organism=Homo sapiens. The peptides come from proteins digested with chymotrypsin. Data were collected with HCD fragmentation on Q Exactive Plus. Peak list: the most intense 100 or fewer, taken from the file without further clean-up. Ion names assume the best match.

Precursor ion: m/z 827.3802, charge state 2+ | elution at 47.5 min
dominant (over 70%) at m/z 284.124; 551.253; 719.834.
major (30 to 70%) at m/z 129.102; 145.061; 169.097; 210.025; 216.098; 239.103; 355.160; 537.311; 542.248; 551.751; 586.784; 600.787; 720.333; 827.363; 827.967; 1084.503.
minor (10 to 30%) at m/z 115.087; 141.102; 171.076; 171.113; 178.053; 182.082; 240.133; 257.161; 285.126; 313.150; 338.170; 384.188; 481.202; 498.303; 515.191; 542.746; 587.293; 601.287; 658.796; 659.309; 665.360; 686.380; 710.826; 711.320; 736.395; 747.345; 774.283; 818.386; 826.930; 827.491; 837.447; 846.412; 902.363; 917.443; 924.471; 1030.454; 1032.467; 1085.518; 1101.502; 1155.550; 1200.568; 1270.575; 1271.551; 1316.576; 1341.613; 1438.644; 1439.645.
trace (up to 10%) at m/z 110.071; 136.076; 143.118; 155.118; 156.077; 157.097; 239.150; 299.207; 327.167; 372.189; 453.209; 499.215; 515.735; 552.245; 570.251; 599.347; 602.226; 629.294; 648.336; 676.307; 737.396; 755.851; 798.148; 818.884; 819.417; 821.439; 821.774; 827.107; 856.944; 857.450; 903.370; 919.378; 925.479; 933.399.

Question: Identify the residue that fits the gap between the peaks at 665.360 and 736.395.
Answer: Gap of 71.035 observed, consistent with residue mass 71.037 for alanine (A).

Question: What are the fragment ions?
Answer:
- 182.082: y1
- 239.103: y2
- 338.170: y3
- 537.311: y5
- 665.360: y6
- 736.395: y7
- 837.447: y8
- 924.471: y9
- 1084.503: y10
- 1155.550: y11
- 1270.575: y12
- 1341.613: y13
- 1438.644: y14
- 719.834: y14++
- 145.061: b2
- 216.098: b3
- 313.150: b4
- 384.188: b5
- 499.215: b6
- 570.251: b7
- 1316.576: b14
- 658.796: b14++
- 648.336: y6-NH3
- 710.826: y14-H2O++
- 711.320: y14-NH3++
- 481.202: b6-H2O
- 552.245: b7-H2O
- 818.386: prec-H2O++
- 240.133: internal-APA
- 284.124: internal-PAD
- 299.207: internal-KAV
- 355.160: internal-APAD
- 515.191: internal-PADAC[Carbamidomethyl]
- 602.226: internal-PADAC[Carbamidomethyl]S
- 136.076: imm. Y
- 285.126: internal-PAD M+1
- 720.333: y14++ M+1
- 737.396: y7 M+1
- 818.884: prec-H2O++ M+1
- 925.479: y9 M+1
- 1439.645: y14 M+1

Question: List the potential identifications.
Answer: SGAPADAC[Carbamidomethyl]STAQKAVGY (very strong)